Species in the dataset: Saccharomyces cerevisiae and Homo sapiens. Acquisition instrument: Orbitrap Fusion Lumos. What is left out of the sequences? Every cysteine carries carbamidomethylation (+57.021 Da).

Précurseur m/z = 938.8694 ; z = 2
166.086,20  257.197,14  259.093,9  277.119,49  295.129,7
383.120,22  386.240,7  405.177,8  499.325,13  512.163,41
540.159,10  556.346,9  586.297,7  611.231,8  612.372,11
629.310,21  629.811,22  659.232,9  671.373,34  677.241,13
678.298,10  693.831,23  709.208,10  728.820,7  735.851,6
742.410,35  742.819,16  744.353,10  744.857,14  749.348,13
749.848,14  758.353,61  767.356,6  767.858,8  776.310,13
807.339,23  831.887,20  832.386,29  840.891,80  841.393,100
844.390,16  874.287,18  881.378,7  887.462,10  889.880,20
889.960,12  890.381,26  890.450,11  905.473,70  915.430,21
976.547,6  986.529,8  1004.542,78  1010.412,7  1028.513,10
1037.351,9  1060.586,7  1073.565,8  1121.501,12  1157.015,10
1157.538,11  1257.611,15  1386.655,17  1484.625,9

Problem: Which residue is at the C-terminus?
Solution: F (phenylalanine).

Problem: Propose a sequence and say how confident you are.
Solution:
#1 KKELGDAYVS(ph)S(ph)DEEF, almost certain

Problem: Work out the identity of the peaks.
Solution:
166.086  y1
257.197  b2
277.119  y2-H2O
295.129  y2
386.240  b3
499.325  b4
556.346  b5
671.373  b6
678.298  b12-H3PO4++
742.410  b7
742.819  b13-H3PO4++
807.339  b14-H3PO4++
874.287  y7-H3PO4
887.462  b8-H2O
889.880  p-H3PO4++
890.381  p-H3PO4++ iso1
905.473  b8
976.547  a9
986.529  b9-H2O
1004.542  b9
1037.351  y8-H3PO4
1073.565  b10-H3PO4
1484.625  b13-H3PO4

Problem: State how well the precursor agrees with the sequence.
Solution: The expected m/z is 938.8681, making the error +1.4 ppm.

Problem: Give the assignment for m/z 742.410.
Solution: For m/z 742.410, the assignment is b7: the first 7 residues (KKELGDA), charge 1+.

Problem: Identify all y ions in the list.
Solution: y1 and y2.

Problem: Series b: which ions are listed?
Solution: b2, b3, b4, b5, b6, b7, b8 and b9.